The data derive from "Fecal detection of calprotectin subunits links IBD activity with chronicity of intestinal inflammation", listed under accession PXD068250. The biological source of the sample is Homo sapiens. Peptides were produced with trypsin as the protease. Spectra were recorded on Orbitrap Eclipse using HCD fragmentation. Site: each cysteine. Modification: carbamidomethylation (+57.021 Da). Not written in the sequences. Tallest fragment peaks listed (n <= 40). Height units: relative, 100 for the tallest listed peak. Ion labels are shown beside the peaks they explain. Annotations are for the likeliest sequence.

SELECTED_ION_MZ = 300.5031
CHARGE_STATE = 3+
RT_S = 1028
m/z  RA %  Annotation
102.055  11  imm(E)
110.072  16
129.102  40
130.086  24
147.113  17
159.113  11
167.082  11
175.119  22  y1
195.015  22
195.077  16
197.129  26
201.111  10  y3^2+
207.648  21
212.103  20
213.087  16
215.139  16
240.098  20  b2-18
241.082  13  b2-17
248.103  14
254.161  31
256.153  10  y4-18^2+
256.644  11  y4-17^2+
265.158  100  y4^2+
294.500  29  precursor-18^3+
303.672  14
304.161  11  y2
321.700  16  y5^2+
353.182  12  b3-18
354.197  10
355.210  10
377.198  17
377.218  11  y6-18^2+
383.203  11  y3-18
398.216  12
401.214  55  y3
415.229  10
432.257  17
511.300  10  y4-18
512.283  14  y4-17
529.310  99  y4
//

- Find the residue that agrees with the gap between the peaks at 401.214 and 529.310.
  The gap amounts to 128.096; the matching residue is lysine (K) at residue mass 128.095.

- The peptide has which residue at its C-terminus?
  Arginine, symbol R.

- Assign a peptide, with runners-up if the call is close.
  QELKPER
How sure: 0.99

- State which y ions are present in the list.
  y1, y2, y3, y4 and y5.

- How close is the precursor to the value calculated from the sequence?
  The m/z calculates to 300.5030, so the error is +0.3 ppm.

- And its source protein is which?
  Spectrin beta chain, non-erythrocytic 4 (SPTBN4, Q9H254), residues 2181 to 2187.